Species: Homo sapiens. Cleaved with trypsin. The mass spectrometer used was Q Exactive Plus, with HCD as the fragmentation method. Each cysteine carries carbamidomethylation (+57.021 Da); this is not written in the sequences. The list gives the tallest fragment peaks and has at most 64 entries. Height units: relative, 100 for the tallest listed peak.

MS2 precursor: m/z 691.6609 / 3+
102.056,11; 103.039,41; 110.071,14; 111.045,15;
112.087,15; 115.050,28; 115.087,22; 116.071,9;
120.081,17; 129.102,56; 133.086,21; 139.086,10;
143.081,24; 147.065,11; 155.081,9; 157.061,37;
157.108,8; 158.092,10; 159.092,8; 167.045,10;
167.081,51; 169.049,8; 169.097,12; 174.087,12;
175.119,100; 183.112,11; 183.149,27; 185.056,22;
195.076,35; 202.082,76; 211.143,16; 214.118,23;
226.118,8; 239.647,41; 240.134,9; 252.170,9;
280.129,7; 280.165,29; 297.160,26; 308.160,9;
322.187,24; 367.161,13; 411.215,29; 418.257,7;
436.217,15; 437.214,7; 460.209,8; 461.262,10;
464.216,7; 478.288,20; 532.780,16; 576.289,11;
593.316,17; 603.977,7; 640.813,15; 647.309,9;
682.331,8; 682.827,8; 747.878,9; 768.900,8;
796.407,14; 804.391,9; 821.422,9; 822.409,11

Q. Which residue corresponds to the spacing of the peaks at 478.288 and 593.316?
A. The match is aspartate (D): gap 115.028, residue mass 115.027.

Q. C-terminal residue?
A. Arginine, R.

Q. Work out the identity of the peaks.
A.
175.119: y1 +R
478.288: y3 +FR
239.647: y3^2+
593.316: y4 +D
297.160: y4^2+
821.422: y6 +LD
411.215: y6^2+
532.780: y8^2+ +KD
640.813: y10^2+ +SE
747.878: y12^2+ +LT
796.407: y13^2+ +P
202.082: b2 +SN
157.108: y1-H2O
158.092: y1-NH3
461.262: y3-NH3
576.289: y4-NH3
804.391: y6-NH3
682.331: y11-H2O^2+
682.827: y11-NH3^2+
185.056: b2-NH3
174.087: a2
183.149: int(PL-CO)
211.143: int(PL)
102.056: imm(E)
112.087: imm(R-NH3)
120.081: imm(F)

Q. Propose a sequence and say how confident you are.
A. SNIS[+79.9663]PLTSEKDLDDFRR
Match probability: 99%

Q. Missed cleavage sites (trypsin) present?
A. After K10 and R16; 2 in total.